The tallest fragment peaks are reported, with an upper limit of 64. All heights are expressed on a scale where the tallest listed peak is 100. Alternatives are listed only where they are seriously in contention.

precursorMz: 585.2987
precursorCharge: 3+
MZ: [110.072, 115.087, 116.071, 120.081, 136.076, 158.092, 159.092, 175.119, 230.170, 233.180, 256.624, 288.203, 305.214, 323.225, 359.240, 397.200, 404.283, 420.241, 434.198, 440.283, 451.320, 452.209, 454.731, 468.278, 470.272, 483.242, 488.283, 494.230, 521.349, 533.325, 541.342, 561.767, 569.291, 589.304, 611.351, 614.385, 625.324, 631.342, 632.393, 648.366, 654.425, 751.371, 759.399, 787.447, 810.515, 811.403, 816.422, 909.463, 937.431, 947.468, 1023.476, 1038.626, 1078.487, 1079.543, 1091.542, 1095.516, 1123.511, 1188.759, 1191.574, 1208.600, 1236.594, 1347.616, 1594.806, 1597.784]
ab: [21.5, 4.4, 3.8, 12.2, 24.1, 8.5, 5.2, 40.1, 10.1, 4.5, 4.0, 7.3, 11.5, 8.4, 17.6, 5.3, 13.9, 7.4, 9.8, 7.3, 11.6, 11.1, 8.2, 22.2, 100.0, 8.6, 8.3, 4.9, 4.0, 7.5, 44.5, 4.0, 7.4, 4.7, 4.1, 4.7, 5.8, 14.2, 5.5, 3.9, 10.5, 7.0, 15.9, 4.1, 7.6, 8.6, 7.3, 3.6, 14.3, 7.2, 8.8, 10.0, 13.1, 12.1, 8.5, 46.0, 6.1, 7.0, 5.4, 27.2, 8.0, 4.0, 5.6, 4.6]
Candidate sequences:
1. [TMTpro]-YYQSPWIEAIR with an aluminium ion in place of three protons (+23.958 Da); the site is not settled 90%
Neutral mass: 1752.874 Da
Fragment annotation: 136.076 immonium Y | 158.092 y1-NH3+ | 159.092 immonium W | 175.119 y1+ | 256.624 y4++ | 288.203 y2+ | 305.214 tag ion | 359.240 y3+ | 397.200 y6-H2O++ | 440.283 a1+ | 454.731 y7++ | 468.278 b1+ | 494.230 y4-H2O+ | 625.324 y5+ | 631.342 b2+ | 759.399 b3+ | 811.403 y6+

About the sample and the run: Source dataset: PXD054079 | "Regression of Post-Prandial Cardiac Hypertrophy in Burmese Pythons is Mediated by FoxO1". Material from Python bivittatus was analysed. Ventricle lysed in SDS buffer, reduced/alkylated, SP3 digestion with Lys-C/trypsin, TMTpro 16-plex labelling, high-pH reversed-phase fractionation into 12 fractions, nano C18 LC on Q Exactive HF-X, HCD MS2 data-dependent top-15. Experimental condition: material: heart ventricle tissue; mixed: pooled feeding timepoints (TMT multiplex). The peptides come from proteins digested with trypsin. The mass spectrometer used for acquisition was Q Exactive HF-X. Fragment peaks have been charge-reduced to 1+ wherever their charge could be determined.